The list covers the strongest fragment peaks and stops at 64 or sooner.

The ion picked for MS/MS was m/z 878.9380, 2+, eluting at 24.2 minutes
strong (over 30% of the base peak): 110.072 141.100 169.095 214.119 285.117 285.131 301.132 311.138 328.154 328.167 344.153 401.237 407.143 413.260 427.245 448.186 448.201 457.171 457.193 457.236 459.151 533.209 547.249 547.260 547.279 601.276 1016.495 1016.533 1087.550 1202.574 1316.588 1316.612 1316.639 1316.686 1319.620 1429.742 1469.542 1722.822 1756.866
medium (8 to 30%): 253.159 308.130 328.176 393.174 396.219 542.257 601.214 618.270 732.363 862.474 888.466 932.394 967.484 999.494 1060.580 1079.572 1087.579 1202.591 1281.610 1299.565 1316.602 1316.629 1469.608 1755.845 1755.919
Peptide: VNNLNDAQDIIVYHE
Estimated probability: 99%
Also possible: none close
PTMs: none
Elemental formula: C76H117N21O27
Calculated monoisotopic mass: 1755.8428 Da
Mass error: +10.6 ppm
Intensity explained: 31%
Residues the ladder does not order: V1-N2, D9-I11, H14-E15
Peak annotations: 285.117 (y2+), 214.119 (b2+), 110.072 (immonium H), 328.167 (b3+), 448.186 (y3+), 311.138 (b3-NH3+), 1316.612 (y11+), 1087.550 (y9+), 1756.866 (parent+), 1429.742 (y12+), 1202.574 (y10+), 547.249 (y4+), 1016.495 (y8+), 1299.565 (y11-NH3+), 999.494 (y8-NH3+), 888.466 (y7+)

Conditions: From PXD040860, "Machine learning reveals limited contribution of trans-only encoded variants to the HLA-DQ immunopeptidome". Source organism: Homo sapiens. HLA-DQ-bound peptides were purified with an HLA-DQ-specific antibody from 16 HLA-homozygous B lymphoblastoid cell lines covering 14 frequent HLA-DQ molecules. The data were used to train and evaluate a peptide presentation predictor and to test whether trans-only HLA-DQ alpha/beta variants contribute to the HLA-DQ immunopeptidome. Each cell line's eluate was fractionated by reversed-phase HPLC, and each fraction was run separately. The sample: run type: fraction series; strain: IHW09063; material: HLA-homozygous B lymphoblastoid cells; medium: RPMI with 15% fetal bovine serum and sodium pyruvate; extract: HLA-DQ-bound peptides (SPVL3 antibody affinity eluate); fraction: RP-HPLC fraction 21. Proteolytic digestion was not part of the sample preparation. MS instrument: TripleTOF 5600.